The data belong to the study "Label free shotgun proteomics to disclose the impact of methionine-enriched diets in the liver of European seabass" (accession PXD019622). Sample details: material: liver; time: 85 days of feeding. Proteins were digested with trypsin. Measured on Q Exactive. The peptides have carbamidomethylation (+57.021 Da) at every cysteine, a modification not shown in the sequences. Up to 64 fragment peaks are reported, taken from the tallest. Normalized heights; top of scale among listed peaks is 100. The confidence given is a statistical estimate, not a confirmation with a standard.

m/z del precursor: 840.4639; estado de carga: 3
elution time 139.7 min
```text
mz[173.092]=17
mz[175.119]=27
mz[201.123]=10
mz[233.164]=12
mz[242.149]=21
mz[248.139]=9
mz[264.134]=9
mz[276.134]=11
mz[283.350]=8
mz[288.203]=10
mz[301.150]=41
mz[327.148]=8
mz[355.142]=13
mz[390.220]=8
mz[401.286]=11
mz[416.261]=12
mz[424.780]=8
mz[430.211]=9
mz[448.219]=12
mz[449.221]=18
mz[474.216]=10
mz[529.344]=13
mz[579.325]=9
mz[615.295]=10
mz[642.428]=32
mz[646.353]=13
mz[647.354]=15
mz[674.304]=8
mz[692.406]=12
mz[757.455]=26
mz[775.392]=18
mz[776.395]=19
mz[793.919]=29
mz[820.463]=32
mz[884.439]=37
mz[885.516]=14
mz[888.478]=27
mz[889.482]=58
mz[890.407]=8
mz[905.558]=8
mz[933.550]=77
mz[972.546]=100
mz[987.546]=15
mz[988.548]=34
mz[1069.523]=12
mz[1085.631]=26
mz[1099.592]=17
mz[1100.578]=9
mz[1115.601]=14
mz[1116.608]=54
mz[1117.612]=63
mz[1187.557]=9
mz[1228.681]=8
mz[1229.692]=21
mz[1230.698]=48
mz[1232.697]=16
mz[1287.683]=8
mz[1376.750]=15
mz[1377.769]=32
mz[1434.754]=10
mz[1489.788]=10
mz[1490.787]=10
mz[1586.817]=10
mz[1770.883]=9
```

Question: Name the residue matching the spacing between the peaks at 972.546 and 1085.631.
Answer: A difference of 113.085 is observed; it matches leucine or isoleucine (L/I), residue mass 113.084.

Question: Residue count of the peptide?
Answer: 22 residues.

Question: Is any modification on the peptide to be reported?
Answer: No reportable modification.

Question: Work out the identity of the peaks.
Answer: [(175.12, "y1 +R"), (288.20, "y2 +L"), (401.29, "y3 +L"), (529.34, "y4 +Q"), (642.43, "y5 +I"), (757.46, "y6 +D"), (885.52, "y7 +Q"), (972.55, "y8 +S"), (1085.63, "y9 +I"), (1232.70, "y10 +F"), (1489.79, "y12 +PC"), (793.92, "y13++ +P"), (242.15, "b2 +LQ"), (820.46, "b8"), (933.55, "b9 +L"), (1287.68, "b12 +PPC"), (1434.75, "b13 +F"), (905.56, "a9"), (201.12, "internal IS"), (355.14, "internal PPC"), (615.30, "internal PPCFI"), (1490.79, "y12 M+1")]

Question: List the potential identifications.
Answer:
- LQLGTHGLLPPCFISQDIQLLR (0.99)